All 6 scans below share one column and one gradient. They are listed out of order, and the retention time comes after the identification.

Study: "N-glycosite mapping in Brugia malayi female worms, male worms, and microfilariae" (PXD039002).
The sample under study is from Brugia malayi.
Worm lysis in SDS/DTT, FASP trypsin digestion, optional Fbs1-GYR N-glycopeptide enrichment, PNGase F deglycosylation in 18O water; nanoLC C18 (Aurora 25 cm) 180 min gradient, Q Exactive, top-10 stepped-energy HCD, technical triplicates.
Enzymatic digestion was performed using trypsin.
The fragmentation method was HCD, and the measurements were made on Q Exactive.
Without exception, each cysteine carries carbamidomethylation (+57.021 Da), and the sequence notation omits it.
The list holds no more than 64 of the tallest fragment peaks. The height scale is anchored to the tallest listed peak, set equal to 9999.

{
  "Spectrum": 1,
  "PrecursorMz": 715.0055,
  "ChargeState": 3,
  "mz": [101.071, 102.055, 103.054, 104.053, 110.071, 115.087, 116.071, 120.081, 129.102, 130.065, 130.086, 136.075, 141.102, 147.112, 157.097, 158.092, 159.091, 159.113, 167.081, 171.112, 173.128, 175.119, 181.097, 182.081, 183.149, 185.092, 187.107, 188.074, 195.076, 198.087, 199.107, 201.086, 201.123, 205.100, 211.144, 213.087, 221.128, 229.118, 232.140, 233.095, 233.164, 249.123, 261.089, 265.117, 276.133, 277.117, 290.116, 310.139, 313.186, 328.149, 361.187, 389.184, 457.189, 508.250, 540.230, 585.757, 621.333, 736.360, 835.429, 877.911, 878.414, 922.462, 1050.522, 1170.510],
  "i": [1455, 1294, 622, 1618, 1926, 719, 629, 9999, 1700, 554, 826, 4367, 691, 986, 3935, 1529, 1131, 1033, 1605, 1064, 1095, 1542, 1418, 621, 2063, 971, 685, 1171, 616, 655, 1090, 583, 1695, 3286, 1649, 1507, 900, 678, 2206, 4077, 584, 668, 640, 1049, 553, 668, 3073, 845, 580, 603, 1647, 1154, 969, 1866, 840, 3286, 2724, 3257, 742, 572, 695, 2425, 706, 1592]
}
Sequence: TMGVPTEETFQSVDLFEGR [99%]
Explained peaks: 175.119: y1; 232.140: y2; 181.097: y3 2+; 508.250: y4; 621.333: y5; 736.360: y6; 835.429: y7; 922.462: y8; 1050.522: y9; 877.911: y15 2+; 233.095: b2; 290.116: b3; 389.184: b4; 158.092: y1-NH3; 205.100: a2; 361.187: a4; 129.102: int. GV-CO; 157.097: int. GV; 159.113: int. SV-CO; 171.112: int. PT-CO; 187.107: int. SV; 199.107: int. PT; 201.123: int. DL-CO; 221.128: int. TF-CO; 229.118: int. DL; 249.123: int. TF; 276.133: int. FQ; 277.117: int. FE; 310.139: int. PTE-H2O; 328.149: int. PTE; 457.189: int. PTEE; 101.071: imm. Q; 102.055: imm. E; 104.053: imm. M; 120.081: imm. F; 878.414: y15 2+ isotope
tR = 102.0 min

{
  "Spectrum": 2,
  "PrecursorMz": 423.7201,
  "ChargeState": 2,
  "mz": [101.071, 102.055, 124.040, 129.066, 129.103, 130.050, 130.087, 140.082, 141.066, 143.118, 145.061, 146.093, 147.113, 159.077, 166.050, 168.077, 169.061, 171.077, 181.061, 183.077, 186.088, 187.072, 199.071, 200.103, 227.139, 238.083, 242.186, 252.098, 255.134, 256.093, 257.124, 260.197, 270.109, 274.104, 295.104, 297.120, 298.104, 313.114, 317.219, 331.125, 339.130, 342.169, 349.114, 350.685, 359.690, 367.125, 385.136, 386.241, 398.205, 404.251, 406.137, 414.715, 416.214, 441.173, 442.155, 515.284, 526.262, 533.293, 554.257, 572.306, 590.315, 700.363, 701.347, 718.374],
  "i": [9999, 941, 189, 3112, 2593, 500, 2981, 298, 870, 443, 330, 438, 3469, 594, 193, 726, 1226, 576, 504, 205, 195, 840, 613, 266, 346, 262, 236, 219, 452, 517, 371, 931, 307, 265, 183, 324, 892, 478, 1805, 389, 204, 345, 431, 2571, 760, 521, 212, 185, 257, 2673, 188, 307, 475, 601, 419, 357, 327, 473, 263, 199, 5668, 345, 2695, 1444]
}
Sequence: GAQGESGLK [99%]
Explained peaks: 147.113: y1; 260.197: y2; 317.219: y3; 404.251: y4; 533.293: y5; 590.315: y6; 718.374: y7; 359.690: y7 2+; 129.066: b2; 257.124: b3; 129.103: y1-H2O; 130.087: y1-NH3; 242.186: y2-H2O; 386.241: y4-H2O; 515.284: y5-H2O; 572.306: y6-H2O; 700.363: y7-H2O; 701.347: y7-NH3; 350.685: y7-H2O 2+; 297.120: b4-NH3; 101.071: a2; 414.715: precursor-H2O 2+; 145.061: int. SG; 159.077: int. GE-CO; 169.061: int. GE-H2O; 186.088: int. QG; 187.072: int. GE; 200.103: int. AQ; 256.093: int. GES-H2O; 274.104: int. GES; 331.125: int. GESG; 102.055: imm. E
tR = 18.5 min

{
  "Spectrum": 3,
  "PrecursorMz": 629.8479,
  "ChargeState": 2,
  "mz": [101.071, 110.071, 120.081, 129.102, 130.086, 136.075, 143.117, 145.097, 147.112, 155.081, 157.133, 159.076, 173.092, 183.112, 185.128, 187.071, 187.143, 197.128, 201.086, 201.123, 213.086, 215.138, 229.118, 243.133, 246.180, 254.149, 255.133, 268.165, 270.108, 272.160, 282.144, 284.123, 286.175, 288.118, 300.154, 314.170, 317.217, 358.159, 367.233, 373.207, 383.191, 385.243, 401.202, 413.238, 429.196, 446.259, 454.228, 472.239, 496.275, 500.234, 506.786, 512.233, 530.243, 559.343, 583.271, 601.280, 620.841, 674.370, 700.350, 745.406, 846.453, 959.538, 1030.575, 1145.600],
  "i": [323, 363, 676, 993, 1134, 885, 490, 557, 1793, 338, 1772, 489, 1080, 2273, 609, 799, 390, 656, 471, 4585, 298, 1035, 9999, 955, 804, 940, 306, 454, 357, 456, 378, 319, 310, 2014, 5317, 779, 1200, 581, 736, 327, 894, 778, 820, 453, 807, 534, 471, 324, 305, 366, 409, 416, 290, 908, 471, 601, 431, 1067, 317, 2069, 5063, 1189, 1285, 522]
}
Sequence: LDALTADLEAVK [99%]
Explained peaks: 147.112: y1; 246.180: y2; 317.217: y3; 446.259: y4; 559.343: y5; 674.370: y6; 745.406: y7; 373.207: y7 2+; 846.453: y8; 959.538: y9; 1030.575: y10; 1145.600: y11; 229.118: b2; 300.154: b3; 413.238: b4; 700.350: b7; 129.102: y1-H2O; 130.086: y1-NH3; 506.786: y10-H2O 2+; 282.144: b3-H2O; 496.275: b5-H2O; 201.123: a2; 272.160: a3; 385.243: a4; 620.841: precursor-H2O 2+; 145.097: int. TA-CO; 155.081: int. TA-H2O; 157.133: int. AL-CO; 159.076: int. DA-CO; 173.092: int. TA; 185.128: int. AL; 187.071: int. DA; 187.143: int. LT-CO; 197.128: int. LT-H2O; 201.086: int. EA; 215.138: int. LT; 243.133: int. LE; 268.165: int. ALT-H2O; 270.108: int. TAD-H2O; 286.175: int. ALT; 288.118: int. TAD; 314.170: int. LEA; 358.159: int. DLE; 401.202: int. DALT; 429.196: int. ADLE
tR = 78.4 min

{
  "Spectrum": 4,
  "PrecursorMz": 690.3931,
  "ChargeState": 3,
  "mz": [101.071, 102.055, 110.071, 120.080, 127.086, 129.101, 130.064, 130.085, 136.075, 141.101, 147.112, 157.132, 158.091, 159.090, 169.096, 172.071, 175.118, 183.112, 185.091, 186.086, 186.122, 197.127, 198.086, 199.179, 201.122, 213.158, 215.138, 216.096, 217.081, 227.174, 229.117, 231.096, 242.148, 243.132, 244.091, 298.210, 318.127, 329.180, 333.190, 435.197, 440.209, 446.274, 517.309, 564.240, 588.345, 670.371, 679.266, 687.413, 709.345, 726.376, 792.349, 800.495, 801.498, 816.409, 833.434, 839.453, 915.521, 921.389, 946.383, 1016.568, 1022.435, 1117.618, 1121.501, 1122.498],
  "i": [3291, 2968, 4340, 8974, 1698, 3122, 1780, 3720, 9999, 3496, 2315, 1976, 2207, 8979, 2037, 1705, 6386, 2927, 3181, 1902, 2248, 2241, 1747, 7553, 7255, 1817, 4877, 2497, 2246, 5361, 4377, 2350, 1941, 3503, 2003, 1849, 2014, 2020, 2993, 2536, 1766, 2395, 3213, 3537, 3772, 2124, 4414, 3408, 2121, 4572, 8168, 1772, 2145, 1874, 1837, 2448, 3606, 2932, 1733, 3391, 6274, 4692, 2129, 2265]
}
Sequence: IIAANAGDLITTDIVAALWK [99%]
Explained peaks: 147.112: y1; 333.190: y2; 446.274: y3; 517.309: y4; 588.345: y5; 687.413: y6; 800.495: y7; 915.521: y8; 1016.568: y9; 1117.618: y10; 227.174: b2; 298.210: b3; 726.376: b8; 839.453: b9; 129.101: y1-H2O; 130.085: y1-NH3; 709.345: b8-NH3; 199.179: a2; 242.148: int. VAA; 244.091: int. AGD; 318.127: int. TTD; 159.090: imm. W
tR = 159.3 min

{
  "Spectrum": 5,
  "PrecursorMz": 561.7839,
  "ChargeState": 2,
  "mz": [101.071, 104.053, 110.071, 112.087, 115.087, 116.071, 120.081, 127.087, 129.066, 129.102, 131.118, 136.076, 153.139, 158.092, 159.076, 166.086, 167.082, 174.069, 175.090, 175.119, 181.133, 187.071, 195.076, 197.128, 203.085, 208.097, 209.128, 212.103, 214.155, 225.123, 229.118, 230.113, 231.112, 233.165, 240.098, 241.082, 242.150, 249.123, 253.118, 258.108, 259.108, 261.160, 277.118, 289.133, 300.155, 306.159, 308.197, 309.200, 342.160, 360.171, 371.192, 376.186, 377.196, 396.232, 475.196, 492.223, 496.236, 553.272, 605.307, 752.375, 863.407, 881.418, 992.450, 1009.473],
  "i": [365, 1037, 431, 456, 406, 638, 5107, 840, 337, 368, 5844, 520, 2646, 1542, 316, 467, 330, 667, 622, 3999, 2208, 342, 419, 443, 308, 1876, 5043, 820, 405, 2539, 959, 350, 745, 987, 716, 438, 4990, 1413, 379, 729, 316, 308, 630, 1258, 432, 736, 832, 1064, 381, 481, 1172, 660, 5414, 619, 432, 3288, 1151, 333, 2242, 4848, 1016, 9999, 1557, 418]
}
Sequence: LQEFIDAMR [99%]
Explained peaks: 175.119: y1; 306.159: y2; 377.196: y3; 492.223: y4; 605.307: y5; 752.375: y6; 881.418: y7; 1009.473: y8; 242.150: b2; 371.192: b3; 158.092: y1-NH3; 289.133: y2-NH3; 360.171: y3-NH3; 475.196: y4-NH3; 863.407: y7-H2O; 992.450: y8-NH3; 496.236: y8-H2O 2+; 225.123: b2-NH3; 214.155: a2; 553.272: precursor-NH3 2+; 159.076: int. DA-CO; 175.090: int. AM-CO; 187.071: int. DA; 203.085: int. AM; 229.118: int. ID; 230.113: int. QE-CO; 233.165: int. FI-CO; 240.098: int. QE-H2O; 249.123: int. EF-CO; 258.108: int. QE; 259.108: int. EF-H2O; 261.160: int. FI; 277.118: int. EF; 300.155: int. IDA; 376.186: int. FID; 101.071: imm. Q; 104.053: imm. M; 112.087: imm. R-NH3; 120.081: imm. F
tR = 66.8 min

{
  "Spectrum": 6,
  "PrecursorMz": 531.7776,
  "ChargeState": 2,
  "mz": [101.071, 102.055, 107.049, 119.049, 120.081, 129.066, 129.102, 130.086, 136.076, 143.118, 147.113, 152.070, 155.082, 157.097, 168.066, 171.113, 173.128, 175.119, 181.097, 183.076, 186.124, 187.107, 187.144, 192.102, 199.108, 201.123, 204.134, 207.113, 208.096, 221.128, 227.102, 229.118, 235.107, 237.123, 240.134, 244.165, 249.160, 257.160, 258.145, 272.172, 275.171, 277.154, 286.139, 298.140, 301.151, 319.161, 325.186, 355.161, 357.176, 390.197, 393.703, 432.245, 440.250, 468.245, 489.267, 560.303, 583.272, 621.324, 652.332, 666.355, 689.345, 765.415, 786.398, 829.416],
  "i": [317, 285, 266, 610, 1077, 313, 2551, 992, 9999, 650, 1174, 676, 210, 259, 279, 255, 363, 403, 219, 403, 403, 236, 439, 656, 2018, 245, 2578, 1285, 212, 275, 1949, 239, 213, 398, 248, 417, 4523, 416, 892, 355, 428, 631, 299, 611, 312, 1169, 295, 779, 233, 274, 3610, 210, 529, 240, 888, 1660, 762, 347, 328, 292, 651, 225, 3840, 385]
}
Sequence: YIPEAGIDGK [99%]
Explained peaks: 147.113: y1; 204.134: y2; 319.161: y3; 432.245: y4; 489.267: y5; 560.303: y6; 689.345: y7; 786.398: y8; 393.703: y8 2+; 277.154: b2; 129.102: y1-H2O; 130.086: y1-NH3; 186.124: y2-H2O; 187.107: y2-NH3; 301.151: y3-H2O; 249.160: a2; 101.071: int. AG-CO; 129.066: int. AG; 143.118: int. GI-CO; 171.113: int. GI; 199.108: int. PE-CO; 201.123: int. ID-CO; 227.102: int. PE; 229.118: int. ID; 286.139: int. GID; 298.140: int. PEA; 355.161: int. PEAG; 357.176: int. AGID; 468.245: int. PEAGI; 583.272: int. PEAGID; 102.055: imm. E; 136.076: imm. Y
tR = 45.1 min